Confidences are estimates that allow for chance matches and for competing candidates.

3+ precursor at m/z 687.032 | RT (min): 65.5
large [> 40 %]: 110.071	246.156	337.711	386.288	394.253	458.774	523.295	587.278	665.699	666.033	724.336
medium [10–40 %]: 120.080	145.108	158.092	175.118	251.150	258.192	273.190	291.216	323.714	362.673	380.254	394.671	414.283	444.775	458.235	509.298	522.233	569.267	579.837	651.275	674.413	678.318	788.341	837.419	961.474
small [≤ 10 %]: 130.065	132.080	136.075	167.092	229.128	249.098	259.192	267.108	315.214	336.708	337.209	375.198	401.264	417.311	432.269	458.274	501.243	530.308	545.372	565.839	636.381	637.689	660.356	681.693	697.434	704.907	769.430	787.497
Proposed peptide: [+144.1021]-K[+144.1021]QELEEILHEM[+15.9949]EAR
Match confidence: 99%
Competing matches: nothing close
PTMs: an iTRAQ 4-plex tag on the N-terminus, an iTRAQ 4-plex tag on K1 and oxidation on M11; Elemental formula: C82[13C]6H147N23[15N]2O29S; Calculated monoisotopic mass: 2058.0659 Da; Intensity explained: 66%; Bonds covered: 13 of 13; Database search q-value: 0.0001; Order not shown by the fragments: none
Fragment assignments: 175.118 y1; 246.156 y2; 375.198 y3; 522.233 y4; 651.275 y5; 788.341 y6; 394.671 y6++; 417.311 b1; 545.372 b2; 273.190 b2++; 674.413 b3; 337.711 b3++; 787.497 b4; 394.253 b4++; 458.774 b5++; 523.295 b6++; 579.837 b7++; 636.381 b8++; 704.907 b9++; 769.430 b10++; 158.092 y1-NH3; 229.128 y2-NH3; 458.235 y4-CH4SO; 587.278 y5-CH4SO; 362.673 y6-CH4SO++; 665.699 p-CH4SO+++; 249.098 int(HE-H2O); 251.150 int(LH); 267.108 int(HE); 110.071 imm(H); 666.033 p-CH4SO+++ M+1

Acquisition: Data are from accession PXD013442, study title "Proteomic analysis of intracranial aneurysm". The sample was obtained from Homo sapiens. Experimental condition: material: brain vessel tissue; groups in itraq mix: control and three intracranial aneurysm subgroups (pooled). The digesting enzyme was trypsin. The instrument was LTQ Orbitrap, and the fragmentation method was HCD.